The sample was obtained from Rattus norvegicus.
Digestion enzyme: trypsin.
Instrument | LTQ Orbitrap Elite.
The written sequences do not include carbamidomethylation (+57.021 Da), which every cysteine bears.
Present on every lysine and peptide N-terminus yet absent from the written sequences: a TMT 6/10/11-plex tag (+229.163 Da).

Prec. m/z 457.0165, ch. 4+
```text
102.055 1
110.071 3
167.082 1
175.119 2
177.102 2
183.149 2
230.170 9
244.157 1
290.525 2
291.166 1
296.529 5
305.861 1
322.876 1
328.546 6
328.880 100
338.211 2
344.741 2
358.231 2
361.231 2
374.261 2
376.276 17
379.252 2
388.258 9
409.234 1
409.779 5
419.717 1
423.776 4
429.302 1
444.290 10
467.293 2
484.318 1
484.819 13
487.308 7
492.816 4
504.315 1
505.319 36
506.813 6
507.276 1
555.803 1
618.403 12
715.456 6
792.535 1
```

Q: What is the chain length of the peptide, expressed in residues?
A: 10 residues long.

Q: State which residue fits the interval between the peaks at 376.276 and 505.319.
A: That is a gap of 129.043, so it matches glutamate (E) (residue mass 129.043).

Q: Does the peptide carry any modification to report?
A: Yes. Modification(s): phosphorylation on S5.

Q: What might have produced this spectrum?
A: KTSAS[Phospho]PPLEK
Confidence: 95%

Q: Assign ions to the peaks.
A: 102.055 [E immonium], 230.170 [intact tag], 244.157 [y2-18^2], 344.741 [b2^2], 358.231 [y4^2], 376.276 [y1], 379.252 [b3-18^2], 388.258 [b3^2], 423.776 [b4^2], 487.308 [y2-18], 505.319 [y2], 506.813 [b6-98^2], 507.276 [b5^2], 555.803 [b6^2], 618.403 [y3], 715.456 [y4]

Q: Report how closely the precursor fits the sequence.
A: The calculated m/z comes out at 457.0164, for an error of +0.1 ppm.

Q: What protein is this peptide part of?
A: Nuclear ubiquitous casein and cyclin-dependent kinase substrate 1 (Nucks1, Q9EPJ0), residues 219 to 228; number of other genes with the same peptide: 1.

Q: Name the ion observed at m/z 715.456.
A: m/z 715.456 is due to y4, that is, the last 4 residues (PLEK), charge 1+.